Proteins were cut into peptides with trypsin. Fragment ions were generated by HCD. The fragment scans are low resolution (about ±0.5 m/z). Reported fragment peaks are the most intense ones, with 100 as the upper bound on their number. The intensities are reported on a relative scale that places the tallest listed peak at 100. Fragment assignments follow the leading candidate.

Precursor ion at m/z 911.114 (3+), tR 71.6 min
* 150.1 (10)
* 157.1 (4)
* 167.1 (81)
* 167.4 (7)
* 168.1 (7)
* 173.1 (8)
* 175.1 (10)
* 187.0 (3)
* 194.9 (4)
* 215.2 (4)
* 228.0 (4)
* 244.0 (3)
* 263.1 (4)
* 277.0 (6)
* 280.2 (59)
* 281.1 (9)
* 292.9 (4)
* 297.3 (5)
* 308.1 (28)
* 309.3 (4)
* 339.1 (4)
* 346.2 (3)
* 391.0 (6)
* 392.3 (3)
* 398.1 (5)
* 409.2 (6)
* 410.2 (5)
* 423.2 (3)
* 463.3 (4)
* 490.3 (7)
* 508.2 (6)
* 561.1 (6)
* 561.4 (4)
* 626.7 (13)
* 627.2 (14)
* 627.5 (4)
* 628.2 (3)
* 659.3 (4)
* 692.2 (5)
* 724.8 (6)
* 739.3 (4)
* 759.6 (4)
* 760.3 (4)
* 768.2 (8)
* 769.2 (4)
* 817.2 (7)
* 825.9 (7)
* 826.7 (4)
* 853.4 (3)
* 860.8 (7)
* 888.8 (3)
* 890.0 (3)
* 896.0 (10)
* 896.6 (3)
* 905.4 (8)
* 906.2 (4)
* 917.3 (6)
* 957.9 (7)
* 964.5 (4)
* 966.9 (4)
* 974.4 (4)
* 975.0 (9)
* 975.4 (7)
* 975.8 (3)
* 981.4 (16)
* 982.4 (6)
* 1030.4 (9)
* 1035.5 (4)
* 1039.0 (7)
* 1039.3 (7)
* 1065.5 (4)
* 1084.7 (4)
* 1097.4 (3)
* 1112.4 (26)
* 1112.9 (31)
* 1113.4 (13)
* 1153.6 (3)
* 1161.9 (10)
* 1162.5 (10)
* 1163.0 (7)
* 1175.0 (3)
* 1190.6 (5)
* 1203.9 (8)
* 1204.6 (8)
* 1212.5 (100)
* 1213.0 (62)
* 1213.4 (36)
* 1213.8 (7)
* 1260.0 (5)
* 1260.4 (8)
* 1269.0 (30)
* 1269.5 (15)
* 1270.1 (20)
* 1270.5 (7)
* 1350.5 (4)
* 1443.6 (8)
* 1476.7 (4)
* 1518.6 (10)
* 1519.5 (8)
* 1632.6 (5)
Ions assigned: 175.1 (y1 +R) | 561.4 (y4 +LLC(cam)) | 853.4 (y6 +YE) | 981.4 (y7 +Q) | 626.7 (y9^2 +RD) | 975.0 (y16^2) | 1039.0 (y17^2 +E) | 1112.9 (y18^2 +F) | 1161.9 (y19^2 +V) | 1212.5 (y20^2 +T) | 1269.0 (y21^2 +L) | 308.1 (b2 +H(cam)L) | 409.2 (b3 +T) | 508.2 (b4 +V) | 157.1 (y1-H2O) | 1518.6 (y12-NH3) | 490.3 (b4-H2O) | 1065.5 (b9-NH3) | 167.1 (a1) | 280.2 (a2) | 1030.4 (y17-NH3^2 or y17-H2O^2) | 1203.9 (y20-H2O^2 or y20-NH3^2) | 1260.4 (y21-H2O^2 or y21-NH3^2) | 982.4 (y7 M+1) | 1519.5 (y12-NH3 M+1)
ID: H(cam)LTVFENLANPADRDQYELLC(cam)R (confidence 80%) or (cam)-HLTVFENLANPADRDQYELLC(cam)R (confidence 5%)
Too few site-determining ions to place the modification firmly.
Measured neutral mass: 2730.320 Da